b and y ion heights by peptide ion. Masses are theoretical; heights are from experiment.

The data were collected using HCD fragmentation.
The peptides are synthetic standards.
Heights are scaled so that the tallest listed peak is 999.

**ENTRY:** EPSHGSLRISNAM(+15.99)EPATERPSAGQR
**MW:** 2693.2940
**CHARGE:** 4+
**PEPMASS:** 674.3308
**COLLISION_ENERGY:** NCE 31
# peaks
{175.119, 75} (y1)
{227.103, 27} (b2)
{308.164, 18} (y6^2)
{314.135, 15} (b3)
{386.215, 64} (y7^2)
{451.194, 69} (b4)
{508.215, 19} (b5)
{518.268, 22} (y5)
{585.305, 451} (y11^2)
{615.321, 117} (y6)
{625.318, 19} (b12^2)
{649.826, 154} (y12^2)
{700.692, 58} (y19^3)
{723.344, 55} (y13^2)
{729.703, 101} (y20^3)
{748.710, 999} (y21^3)
{758.862, 36} (y14^2)
{763.357, 54} (b14^2)
{794.396, 426} (y22^3)
{798.049, 48} (b23^3)
{815.884, 39} (y15^2)
{823.407, 53} (y23^3)
{859.400, 31} (y16^2)
{915.942, 25} (y17^2)

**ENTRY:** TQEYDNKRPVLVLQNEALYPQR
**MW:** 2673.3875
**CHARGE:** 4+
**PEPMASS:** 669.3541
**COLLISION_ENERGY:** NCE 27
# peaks
{175.119, 67} (y1)
{200.619, 153} (y3^2)
{230.114, 167} (b2)
{282.150, 148} (y4^2)
{303.178, 35} (y2)
{338.692, 22} (y5^2)
{359.156, 78} (b3)
{374.211, 19} (y6^2)
{400.230, 999} (y3)
{481.925, 14} (b12^3)
{495.754, 10} (y8^2)
{518.246, 10} (b8^2)
{519.619, 32} (b13^3)
{522.219, 27} (b4)
{559.783, 12} (y9^2)
{562.305, 88} (b14^3)
{563.294, 960} (y4)
{600.320, 133} (b15^3)
{616.307, 24} (b10^2)
{637.246, 24} (b5)
{643.334, 281} (b16^3)
{667.013, 17} (b17^3)
{672.849, 104} (b11^2)
{676.378, 875} (y5)
{722.383, 436} (b12^2)
{747.415, 662} (y6)
{751.289, 15} (b6)
{778.925, 460} (b13^2)
{842.954, 559} (b14^2)
{876.457, 116} (y7)
{899.976, 368} (b15^2)
{964.497, 244} (b16^2)
{990.500, 125} (y8)
{1000.016, 314} (b17^2)
{1035.485, 13} (b8)
{1056.558, 112} (b18^2)
{1344.691, 15} (b11)
{1443.759, 11} (b12)

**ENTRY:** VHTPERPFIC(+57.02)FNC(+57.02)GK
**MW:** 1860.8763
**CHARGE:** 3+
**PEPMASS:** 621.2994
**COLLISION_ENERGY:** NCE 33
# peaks
{147.113, 230} (y1)
{204.134, 178} (y2)
{237.135, 999} (b2)
{338.182, 214} (b3)
{364.165, 221} (y3)
{393.157, 8} (y6^2)
{478.208, 81} (y4)
{571.760, 18} (y9^2)
{619.311, 8} (b10^2)
{625.276, 82} (y5)
{649.810, 42} (y10^2)
{714.332, 23} (y11^2)
{749.867, 14} (b12^2)
{762.858, 731} (y12^2)
{785.307, 115} (y6)
{813.382, 596} (y13^2)
{881.911, 16} (y14^2)
{898.391, 35} (y7)
{1077.584, 8} (b9)
{1142.512, 69} (y9)

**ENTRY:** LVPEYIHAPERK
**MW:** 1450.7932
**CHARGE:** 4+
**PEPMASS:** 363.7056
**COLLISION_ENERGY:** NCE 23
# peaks
{147.113, 11} (y1)
{152.111, 2} (y2^2)
{213.160, 98} (b2)
{265.158, 50} (y4^2)
{284.168, 2} (y7^3)
{300.677, 44} (y5^2)
{303.214, 11} (y2)
{369.206, 39} (y6^2)
{413.888, 999} (y10^3)
{425.748, 12} (y7^2)
{432.257, 8} (y3)
{439.255, 2} (b4)
{446.910, 7} (y11^3)
{507.280, 80} (y8^2)
{529.309, 212} (y4)
{571.801, 121} (y9^2)
{600.346, 68} (y5)
{620.328, 14} (y10^2)
{737.405, 12} (y6)

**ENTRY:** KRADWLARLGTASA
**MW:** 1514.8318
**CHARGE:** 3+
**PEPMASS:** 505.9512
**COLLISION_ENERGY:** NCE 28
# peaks
{177.087, 340} (y2)
{236.137, 20} (b4^2)
{248.124, 13} (y3)
{285.203, 5} (b2)
{329.177, 16} (b5^2)
{349.172, 3} (y4)
{356.240, 2} (b3)
{385.719, 49} (b6^2)
{406.193, 3} (y5)
{421.238, 9} (b7^2)
{471.267, 51} (b4)
{499.288, 37} (b8^2)
{519.277, 6} (y6)
{555.830, 13} (b9^2)
{584.341, 42} (b10^2)
{634.865, 167} (b11^2)
{670.383, 999} (b12^2)
{675.378, 19} (y7)
{713.899, 394} (b13^2)
{746.416, 73} (y8)
{770.431, 7} (b6)
{841.468, 4} (b7)
{859.500, 7} (y9)
{1045.579, 5} (y10)

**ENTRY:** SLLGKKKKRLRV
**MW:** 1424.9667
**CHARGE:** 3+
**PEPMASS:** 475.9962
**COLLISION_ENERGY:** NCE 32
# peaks
{201.123, 168} (b2)
{314.207, 12} (b3)
{314.213, 12} (b6^2)
{387.271, 13} (y3)
{400.285, 12} (y6^2)
{464.332, 70} (y7^2)
{520.359, 11} (b9^2)
{528.380, 42} (y8^2)
{556.891, 691} (y9^2)
{613.433, 999} (y10^2)
{669.975, 19} (y11^2)

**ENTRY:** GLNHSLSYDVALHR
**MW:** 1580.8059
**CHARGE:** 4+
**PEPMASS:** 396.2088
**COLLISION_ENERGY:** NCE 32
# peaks
{156.593, 43} (y2^2)
{171.113, 82} (b2)
{175.119, 288} (y1)
{213.135, 61} (y3^2)
{248.653, 113} (y4^2)
{291.824, 5} (y7^3)
{298.187, 85} (y5^2)
{312.178, 328} (y2)
{355.701, 77} (y6^2)
{422.215, 25} (b4)
{425.262, 526} (y3)
{433.226, 5} (y11^3)
{437.233, 37} (y7^2)
{471.241, 11} (y12^3)
{480.749, 50} (y8^2)
{494.230, 14} (b9^2)
{496.299, 999} (y4)
{509.247, 77} (b5)
{537.291, 6} (y9^2)
{580.807, 5} (y10^2)
{595.367, 338} (y5)
{622.331, 34} (b6)
{709.363, 31} (b7)
{710.394, 361} (y6)
{873.458, 27} (y7)
{960.490, 34} (y8)
{987.453, 33} (b9)

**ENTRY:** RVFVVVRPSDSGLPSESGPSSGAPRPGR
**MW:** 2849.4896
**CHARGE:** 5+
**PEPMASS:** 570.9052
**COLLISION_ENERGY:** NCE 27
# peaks
{165.100, 3} (y3^2)
{175.119, 4} (y1)
{291.677, 2} (y5^2)
{301.195, 2} (b5^2)
{327.846, 67} (y10^3)
{329.193, 15} (y3)
{346.853, 16} (y11^3)
{355.706, 10} (y7^2)
{375.863, 7} (y12^3)
{399.222, 17} (y8^2)
{414.903, 2} (b11^3)
{418.878, 2} (y13^3)
{428.779, 6} (b7^2)
{442.738, 35} (y9^2)
{471.605, 3} (b13^3)
{480.239, 691} (y15^3)
{485.294, 2} (y4)
{491.265, 243} (y10^2)
{502.314, 4} (b4)
{503.956, 3} (b14^3)
{517.934, 5} (y16^3)
{519.776, 231} (y11^2)
{532.967, 5} (b15^3)
{563.292, 421} (y12^2)
{565.952, 9} (y18^3)
{575.981, 2} (b16^3)
{578.335, 45} (b10^2)
{582.347, 3} (y5)
{601.382, 3} (b5)
{604.992, 7} (b17^3)
{621.851, 6} (b11^2)
{623.999, 4} (b18^3)
{627.813, 164} (y13^2)
{650.362, 452} (b12^2)
{671.329, 260} (y14^2)
{706.904, 999} (b13^2)
{719.855, 216} (y15^2)
{798.946, 36} (b15^2)
{863.468, 31} (b16^2)
{906.984, 7} (b17^2)
{935.495, 10} (b18^2)

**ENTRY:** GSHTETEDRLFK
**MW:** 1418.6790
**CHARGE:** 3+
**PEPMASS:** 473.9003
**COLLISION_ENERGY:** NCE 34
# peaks
{145.061, 232} (b2)
{147.113, 999} (y1)
{204.136, 53} (y3^2)
{282.120, 441} (b3)
{282.187, 237} (y4^2)
{294.181, 209} (y2)
{339.700, 531} (y5^2)
{383.167, 209} (b4)
{454.745, 262} (y7^2)
{507.218, 559} (b9^2)
{512.210, 96} (b5)
{519.267, 190} (y8^2)
{563.366, 119} (y4)
{563.760, 238} (b10^2)
{569.791, 475} (y9^2)
{613.258, 117} (b6)
{637.294, 126} (b11^2)
{638.320, 209} (y10^2)
{807.436, 185} (y6)
{908.484, 323} (y7)

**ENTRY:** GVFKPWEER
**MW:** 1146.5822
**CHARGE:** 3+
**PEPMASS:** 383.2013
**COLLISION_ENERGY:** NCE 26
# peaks
{157.097, 115} (b2)
{175.119, 37} (y1)
{304.162, 71} (y2)
{304.166, 71} (b3)
{358.672, 295} (y5^2)
{422.719, 87} (y6^2)
{422.721, 87} (b7^2)
{433.204, 48} (y3)
{496.253, 73} (y7^2)
{619.283, 72} (y4)
{716.336, 999} (y5)

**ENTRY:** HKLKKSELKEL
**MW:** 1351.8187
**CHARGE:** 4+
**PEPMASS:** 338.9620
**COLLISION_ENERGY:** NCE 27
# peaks
{132.102, 343} (y1)
{241.494, 43} (b6^3)
{251.665, 29} (y4^2)
{254.174, 185} (b4^2)
{261.145, 25} (y2)
{266.161, 280} (b2)
{284.508, 87} (b7^3)
{318.221, 436} (b5^2)
{322.203, 101} (b8^3)
{361.737, 96} (b6^2)
{364.901, 182} (b9^3)
{379.245, 106} (b3)
{389.239, 330} (y3)
{405.927, 22} (y10^3)
{407.915, 999} (b10^3)
{426.259, 324} (b7^2)
{482.801, 517} (b8^2)
{487.798, 63} (y8^2)
{502.324, 117} (y4)
{507.340, 99} (b4)
{546.848, 336} (b9^2)
{635.435, 26} (b5)
{851.510, 28} (b7)
{964.594, 57} (b8)